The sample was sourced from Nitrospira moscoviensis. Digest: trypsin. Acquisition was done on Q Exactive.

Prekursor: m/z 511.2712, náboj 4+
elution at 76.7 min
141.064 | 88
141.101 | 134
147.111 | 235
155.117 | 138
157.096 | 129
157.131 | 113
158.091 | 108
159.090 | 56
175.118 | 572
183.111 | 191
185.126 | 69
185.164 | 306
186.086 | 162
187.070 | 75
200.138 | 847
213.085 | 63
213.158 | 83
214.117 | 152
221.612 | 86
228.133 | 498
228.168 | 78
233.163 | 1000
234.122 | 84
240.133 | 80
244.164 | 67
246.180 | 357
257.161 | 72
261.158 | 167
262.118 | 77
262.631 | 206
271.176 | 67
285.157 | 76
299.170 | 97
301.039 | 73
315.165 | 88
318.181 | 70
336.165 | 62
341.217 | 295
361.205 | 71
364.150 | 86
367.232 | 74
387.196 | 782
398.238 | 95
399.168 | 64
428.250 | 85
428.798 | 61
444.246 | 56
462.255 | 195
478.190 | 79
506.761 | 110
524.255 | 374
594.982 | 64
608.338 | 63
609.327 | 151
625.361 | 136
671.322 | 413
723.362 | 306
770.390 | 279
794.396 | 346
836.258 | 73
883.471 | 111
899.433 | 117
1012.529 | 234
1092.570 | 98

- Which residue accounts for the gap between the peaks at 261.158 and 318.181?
  The observed gap, 57.023, agrees with the residue mass of glycine (G), 57.021.

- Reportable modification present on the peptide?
  No, there is none to report.

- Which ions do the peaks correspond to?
  - y1 +R, 175.118
- y3 +PD, 387.196
- y4 +H, 524.255
- y4++, 262.631
- y5 +F, 671.322
- y5++, 336.165
- y6 +V, 770.390
- y7 +E, 899.433
- y8++ +L, 506.761
- b2 +FI, 261.158
- b3 +G, 318.181
- y1-NH3, 158.091
- a2, 233.163
- int. GVG, 214.117
- int. GEK, 315.165
- int. GEKL, 428.250

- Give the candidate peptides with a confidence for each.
  FIGVGEKLDALEVFHPDR (confidence 99%)

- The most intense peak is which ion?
  What appears at m/z 233.163 is a2, namely the first 2 residues (FI), charge 1+, minus CO.

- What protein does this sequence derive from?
  Signal recognition particle protein (ffh, A0A0K2GG99), residues 275 to 292.

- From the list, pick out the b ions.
  b2 and b3.

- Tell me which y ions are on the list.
  y1, y3, y4, y5, y6, y7 and y8.